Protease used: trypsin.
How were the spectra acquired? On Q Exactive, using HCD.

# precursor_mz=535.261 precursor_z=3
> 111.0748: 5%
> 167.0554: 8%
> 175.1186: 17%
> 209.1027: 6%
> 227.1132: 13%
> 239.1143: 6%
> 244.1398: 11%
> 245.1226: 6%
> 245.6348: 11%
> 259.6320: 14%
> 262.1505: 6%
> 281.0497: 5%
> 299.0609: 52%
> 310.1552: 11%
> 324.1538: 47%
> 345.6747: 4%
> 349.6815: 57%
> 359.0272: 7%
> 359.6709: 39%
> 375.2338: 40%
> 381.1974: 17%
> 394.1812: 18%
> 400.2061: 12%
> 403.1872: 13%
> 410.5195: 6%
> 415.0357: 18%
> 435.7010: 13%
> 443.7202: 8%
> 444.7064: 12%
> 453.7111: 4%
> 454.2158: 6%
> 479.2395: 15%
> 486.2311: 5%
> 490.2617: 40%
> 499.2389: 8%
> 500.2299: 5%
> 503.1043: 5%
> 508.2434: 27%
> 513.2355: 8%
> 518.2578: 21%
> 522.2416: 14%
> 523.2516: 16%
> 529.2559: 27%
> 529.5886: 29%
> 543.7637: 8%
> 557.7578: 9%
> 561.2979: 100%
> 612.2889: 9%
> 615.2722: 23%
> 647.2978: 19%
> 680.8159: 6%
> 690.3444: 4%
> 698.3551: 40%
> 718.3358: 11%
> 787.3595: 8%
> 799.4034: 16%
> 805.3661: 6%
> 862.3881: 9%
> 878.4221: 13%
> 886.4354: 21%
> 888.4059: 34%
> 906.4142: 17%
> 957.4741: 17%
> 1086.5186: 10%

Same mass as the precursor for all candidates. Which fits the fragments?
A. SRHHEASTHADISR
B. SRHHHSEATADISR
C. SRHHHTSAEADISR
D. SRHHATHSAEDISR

Option A: SRHHEASTHADISR. Matching the b and y ions to the spectrum gives 33 for A, 17 for B, 19 for C and 19 for D.

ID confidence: confident, 99%
Fragment assignments: 561.2979 -> y5, 349.6815 -> y6++, 324.1538 -> b5++, 490.2617 -> y4, 375.2338 -> y3, 698.3551 -> y6, 359.6709 -> b6++, 888.4059 -> b8-H2O, 529.5886 -> precursor-NH3+++, 529.2559 -> precursor-H2O+++, 615.2722 -> b11++, 518.2578 -> b4, 886.4354 -> y8, 647.2978 -> b5, 394.1812 -> b7-H2O++, 381.1974 -> b3, 957.4741 -> y9, 906.4142 -> b8, 175.1186 -> y1, 799.4034 -> y7, 479.2395 -> y9++, 522.2416 -> b9++, 259.6320 -> b4++, 227.1132 -> b2-NH3, 878.4221 -> a8, 403.1872 -> b7++, 400.2061 -> y7++, 444.7064 -> b8-H2O++, 718.3358 -> b6, 245.6348 -> y4++, 244.1398 -> b2, 1086.5186 -> y10, 612.2889 -> y11++, 557.7578 -> b10++, 543.7637 -> y10++, 443.7202 -> y8++, 787.3595 -> b7-H2O, 513.2355 -> b9-H2O++, 805.3661 -> b7, 209.1027 -> internal HA, 680.8159 -> y12++, 245.1226 -> y2-NH3, 239.1143 -> internal TH, 454.2158 -> y12+++, 262.1505 -> y2, 690.3444 -> a6, 453.7111 -> b8++